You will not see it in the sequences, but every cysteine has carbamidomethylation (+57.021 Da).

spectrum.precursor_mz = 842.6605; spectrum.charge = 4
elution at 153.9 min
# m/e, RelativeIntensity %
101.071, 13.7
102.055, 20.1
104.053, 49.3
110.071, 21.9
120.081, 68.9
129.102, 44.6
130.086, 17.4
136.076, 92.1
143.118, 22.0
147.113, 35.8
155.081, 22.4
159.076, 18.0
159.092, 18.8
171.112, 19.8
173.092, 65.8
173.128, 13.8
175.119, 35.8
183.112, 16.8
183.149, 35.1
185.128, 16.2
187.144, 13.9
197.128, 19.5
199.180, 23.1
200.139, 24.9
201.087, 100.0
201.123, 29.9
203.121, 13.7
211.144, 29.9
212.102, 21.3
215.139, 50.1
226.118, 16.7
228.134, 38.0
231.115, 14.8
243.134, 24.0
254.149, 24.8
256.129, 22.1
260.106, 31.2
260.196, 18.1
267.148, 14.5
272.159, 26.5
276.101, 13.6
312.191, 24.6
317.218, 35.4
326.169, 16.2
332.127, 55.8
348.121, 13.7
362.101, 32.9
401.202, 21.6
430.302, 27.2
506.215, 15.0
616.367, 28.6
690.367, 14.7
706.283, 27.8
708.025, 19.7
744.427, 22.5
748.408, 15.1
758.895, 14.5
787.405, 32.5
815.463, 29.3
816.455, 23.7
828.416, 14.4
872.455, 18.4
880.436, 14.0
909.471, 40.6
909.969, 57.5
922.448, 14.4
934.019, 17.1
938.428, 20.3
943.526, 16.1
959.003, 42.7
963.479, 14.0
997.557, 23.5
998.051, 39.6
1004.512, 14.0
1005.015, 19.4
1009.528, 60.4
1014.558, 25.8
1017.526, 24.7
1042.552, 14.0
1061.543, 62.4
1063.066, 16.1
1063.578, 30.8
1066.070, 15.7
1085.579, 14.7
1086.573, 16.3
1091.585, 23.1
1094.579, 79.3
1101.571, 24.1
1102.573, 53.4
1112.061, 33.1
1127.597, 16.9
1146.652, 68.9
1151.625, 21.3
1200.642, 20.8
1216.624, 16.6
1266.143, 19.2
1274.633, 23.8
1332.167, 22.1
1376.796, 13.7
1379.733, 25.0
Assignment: AEMM(ox)QVMDDIGLTVMLGHHEVAQAQGEIGIK [about even, 50%]; alternatively AEM(ox)MQVMDDIGLTVMLGHHEVAQAQGEIGIK [less likely, 25%]; alternatively AEMMQVM(ox)DDIGLTVMLGHHEVAQAQGEIGIK [less likely, 20%]
Measured neutral mass: 3366.613 Da
Annotation for the first candidate:
ion	m/z
y1 +K	147.11
y2 +I	260.20
y3 +G	317.22
y4 +I	430.30
y6 +GE	616.37
y7 +Q	744.43
y8 +A	815.46
y9 +Q	943.53
y10 +A	1014.56
y13 +HEV	1379.73
y13²⁺	690.37
y14²⁺ +H	758.90
y15²⁺ +G	787.41
y17²⁺ +ML	909.47
y18²⁺ +V	959.00
y19²⁺ +T	1009.53
y20²⁺ +L	1066.07
y21²⁺ +G	1094.58
y24²⁺ +DDI	1266.14
b2 +AE	201.09
b3 +M	332.13
b6 +M(ox)QV	706.28
y1-H2O	129.10
y1-NH3	130.09
y21-H2O²⁺	1085.58
a2	173.09
int GLT-H2O	254.15
int GLT	272.16
int MDD	362.10
immonium Q	101.07
immonium E	102.06
immonium M	104.05
immonium H	110.07
y17²⁺ M+1	909.97

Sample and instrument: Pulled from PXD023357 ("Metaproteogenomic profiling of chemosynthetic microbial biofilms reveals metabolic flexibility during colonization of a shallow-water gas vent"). Experimental condition: organism: microbial mat metagenome (Epsilon- and Gammaproteobacteria); material: filamentous microbial biofilm; setting: shallow-water marine gas vent, about 3 m depth; extract: total protein, Laemmli buffer and urea, in-gel trypsin digest; method: label-free nanoLC-MS/MS, C18, Q Exactive HF, data-dependent acquisition. Enzyme: trypsin.